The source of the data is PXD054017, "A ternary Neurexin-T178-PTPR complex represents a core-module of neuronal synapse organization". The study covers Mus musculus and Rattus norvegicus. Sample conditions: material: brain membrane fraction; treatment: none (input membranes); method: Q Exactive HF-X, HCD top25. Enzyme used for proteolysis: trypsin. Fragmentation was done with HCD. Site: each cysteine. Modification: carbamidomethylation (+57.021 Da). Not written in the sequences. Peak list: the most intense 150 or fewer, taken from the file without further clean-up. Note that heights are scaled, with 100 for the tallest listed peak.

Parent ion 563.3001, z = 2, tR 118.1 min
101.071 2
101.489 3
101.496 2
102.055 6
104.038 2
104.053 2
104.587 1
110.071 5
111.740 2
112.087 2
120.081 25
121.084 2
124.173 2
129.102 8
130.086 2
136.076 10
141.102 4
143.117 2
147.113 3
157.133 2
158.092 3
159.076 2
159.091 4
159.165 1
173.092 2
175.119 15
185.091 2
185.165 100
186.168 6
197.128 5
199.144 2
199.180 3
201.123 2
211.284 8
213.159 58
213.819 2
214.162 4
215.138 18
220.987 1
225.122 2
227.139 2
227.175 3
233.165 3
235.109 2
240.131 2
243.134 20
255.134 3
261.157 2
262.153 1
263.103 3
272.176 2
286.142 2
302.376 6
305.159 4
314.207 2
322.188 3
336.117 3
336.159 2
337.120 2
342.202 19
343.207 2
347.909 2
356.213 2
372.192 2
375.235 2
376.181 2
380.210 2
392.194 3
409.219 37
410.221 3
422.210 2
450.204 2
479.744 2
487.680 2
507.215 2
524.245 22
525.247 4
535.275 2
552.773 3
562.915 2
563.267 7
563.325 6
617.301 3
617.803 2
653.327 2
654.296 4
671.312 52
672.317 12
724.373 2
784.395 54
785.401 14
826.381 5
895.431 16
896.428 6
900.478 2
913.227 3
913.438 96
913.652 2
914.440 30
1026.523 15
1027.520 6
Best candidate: VLELFDSFR (confidence 0.99)
Modifications: none
Formula: C53H80N12O15
Error: -0.9 ppm
Bonds covered: 8 of 8
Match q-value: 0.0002
Residues whose order the peaks leave open: none
Annotation:
- 185.165: a2
- 913.438: y7
- 213.159: b2
- 784.395: y6
- 671.312: y5
- 409.219: y3
- 914.440: y7 13C
- 120.081: imm(F)
- 524.245: y4
- 243.134: LE internal
- 342.202: b3
- 215.138: LE-CO internal
- 895.431: y7-H2O
- 175.119: y1
- 1026.523: y8
- 785.401: y6 13C
- 672.317: y5 13C
- 186.168: a2 13C
- 1027.520: y8 13C
- 896.428: y7-H2O 13C
- 102.055: imm(E)
- 525.247: y4 13C
- 214.162: b2 13C
- 305.159: y2-NH3
- 322.188: y2
- 392.194: y3-NH3
- 263.103: FD internal
- 233.165: LF-CO internal
- 410.221: y3 13C
- 158.092: y1-NH3
- 235.109: SF internal
- 225.122: LE-H2O internal
- 507.215: y4-NH3
- 121.084: imm(F) 13C
- 336.159: y5++
- 314.207: a3
- 343.207: b3 13C
- 112.087: imm(R-NH3)
- 376.181: LFD internal
- 356.213: LEL internal
- 261.157: LF internal